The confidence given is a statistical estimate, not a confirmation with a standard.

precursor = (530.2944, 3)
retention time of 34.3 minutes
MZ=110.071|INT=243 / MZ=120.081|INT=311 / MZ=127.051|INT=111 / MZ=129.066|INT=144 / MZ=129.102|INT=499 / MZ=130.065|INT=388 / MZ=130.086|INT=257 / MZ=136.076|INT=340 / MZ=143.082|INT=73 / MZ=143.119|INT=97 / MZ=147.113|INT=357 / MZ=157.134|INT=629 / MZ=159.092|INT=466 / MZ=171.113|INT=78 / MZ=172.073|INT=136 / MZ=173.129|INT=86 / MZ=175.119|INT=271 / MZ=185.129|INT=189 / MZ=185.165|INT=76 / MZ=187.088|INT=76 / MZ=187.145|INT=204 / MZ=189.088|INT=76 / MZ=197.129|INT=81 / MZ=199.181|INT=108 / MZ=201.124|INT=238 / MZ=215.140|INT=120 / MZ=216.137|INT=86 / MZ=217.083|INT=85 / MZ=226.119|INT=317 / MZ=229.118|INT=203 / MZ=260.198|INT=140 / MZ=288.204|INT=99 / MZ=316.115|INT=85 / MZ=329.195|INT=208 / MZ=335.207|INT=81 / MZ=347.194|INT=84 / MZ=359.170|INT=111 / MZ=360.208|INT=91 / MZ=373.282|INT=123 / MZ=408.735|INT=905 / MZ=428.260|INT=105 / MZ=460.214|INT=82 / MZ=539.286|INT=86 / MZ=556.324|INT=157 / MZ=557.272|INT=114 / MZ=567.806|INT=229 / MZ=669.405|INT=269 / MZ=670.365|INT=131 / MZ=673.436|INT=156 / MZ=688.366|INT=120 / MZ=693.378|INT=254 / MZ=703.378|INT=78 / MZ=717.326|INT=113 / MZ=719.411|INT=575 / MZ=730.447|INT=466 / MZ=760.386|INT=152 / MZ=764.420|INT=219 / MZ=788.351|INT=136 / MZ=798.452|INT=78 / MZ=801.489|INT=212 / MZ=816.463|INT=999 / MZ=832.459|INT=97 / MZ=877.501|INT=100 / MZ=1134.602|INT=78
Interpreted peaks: 175.12 y(1) +R; 329.20 y(3) +PG; 428.26 y(4) +V; 556.32 y(5) +Q; 693.38 y(6) +H; 347.19 y(6)++; 764.42 y(7) +A; 877.50 y(8) +L; 539.29 y(10)++ +AE; 1134.60 y(11) +G; 567.81 y(11)++; 185.13 b(2) +AL; 670.37 b(14)-H2O++; 157.13 a(2); 110.07 imm H
Candidates:
#1 ALGNVGAELAHQVPGR (confidence 0.90)
Modifications: none; Molecular formula: C68H113N23O21; Theoretical neutral mass: 1587.8481 Da; Intensity explained: 22%; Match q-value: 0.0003
Looks chimeric with: SKDEAWAAGGSGVLLK, charge 3, m/z 530.28; its peaks: 147.11 y(1); 216.14 b(2); 260.20 y(2); 373.28 y(3); 717.33 b(6); 730.45 y(8); 801.49 y(9)

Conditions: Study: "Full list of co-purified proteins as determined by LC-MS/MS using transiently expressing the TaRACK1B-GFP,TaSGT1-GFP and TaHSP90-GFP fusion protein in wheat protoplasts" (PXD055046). Sample: Triticum aestivum. Recorded for this sample: material: protoplasts; genotype: transient expression of TaSGT1-GFP; treatment: bait TaSGT1-GFP; time: 16 h after transfection; extract: immunoprecipitation eluate. enzyme=trypsin. Fragmented by HCD.